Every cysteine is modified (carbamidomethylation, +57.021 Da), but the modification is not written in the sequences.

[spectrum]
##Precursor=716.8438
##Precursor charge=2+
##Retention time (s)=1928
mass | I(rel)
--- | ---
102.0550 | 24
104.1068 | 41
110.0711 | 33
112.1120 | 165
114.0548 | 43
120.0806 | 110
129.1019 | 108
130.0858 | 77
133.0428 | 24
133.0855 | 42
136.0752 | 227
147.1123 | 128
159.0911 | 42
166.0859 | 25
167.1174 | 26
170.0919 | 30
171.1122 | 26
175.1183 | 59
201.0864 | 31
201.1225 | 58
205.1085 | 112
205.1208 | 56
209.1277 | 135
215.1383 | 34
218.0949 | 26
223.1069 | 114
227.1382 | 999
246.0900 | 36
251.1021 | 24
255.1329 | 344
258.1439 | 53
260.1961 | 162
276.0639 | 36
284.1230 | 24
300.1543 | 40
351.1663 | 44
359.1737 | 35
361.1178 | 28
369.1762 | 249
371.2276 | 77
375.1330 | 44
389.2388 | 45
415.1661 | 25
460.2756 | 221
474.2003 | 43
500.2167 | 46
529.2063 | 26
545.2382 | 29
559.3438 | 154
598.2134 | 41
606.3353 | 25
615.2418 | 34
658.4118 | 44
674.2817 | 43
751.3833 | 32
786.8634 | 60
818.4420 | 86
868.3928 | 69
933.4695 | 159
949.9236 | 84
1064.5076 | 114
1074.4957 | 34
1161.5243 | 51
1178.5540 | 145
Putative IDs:
  (+26.02)-DLNMDCVVAEIK (likely, 80%)
Fragment annotation: 227.14 (a2) | 255.13 (b2) | 369.18 (b3) | 460.28 (y4) | 260.20 (y2) | 933.47 (y8) | 559.34 (y5) | 1178.55 (y10) | 147.11 (y1) | 1064.51 (y9) | 129.10 (y1-H2O) | 818.44 (y7) | 130.09 (y1-NH3) | 371.23 (y3-H2O) | 1161.52 (y10-NH3) | 500.22 (b4) | 389.24 (y3) | 375.13 (int DCV) | 351.17 (b3-H2O) | 658.41 (y6) | 474.20 (int LNMD) | 114.05 (a1) | 598.21 (b5-NH3) | 300.15 (int VAE) | 246.09 (int NM) | 276.06 (int DC) | 359.17 (int LNM) | 615.24 (b5) | 201.09 (int AE) | 361.12 (int NMD) | 218.09 (int NM-CO) | 171.11 (int VA) | 102.06 (E immonium) | 133.04 (C(cam) immonium)

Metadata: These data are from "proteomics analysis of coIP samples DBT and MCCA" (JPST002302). Sampled organism(s): Mus musculus. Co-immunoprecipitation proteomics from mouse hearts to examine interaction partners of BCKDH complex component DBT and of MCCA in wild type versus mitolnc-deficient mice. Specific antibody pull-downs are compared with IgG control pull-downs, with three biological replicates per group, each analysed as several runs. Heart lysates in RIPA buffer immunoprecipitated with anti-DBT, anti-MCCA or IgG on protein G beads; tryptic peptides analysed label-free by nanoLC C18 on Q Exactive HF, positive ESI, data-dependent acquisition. The sample: treatment: anti-MCCA antibody pull-down. The proteins underwent trypsin digestion. Fragmentation mode: HCD.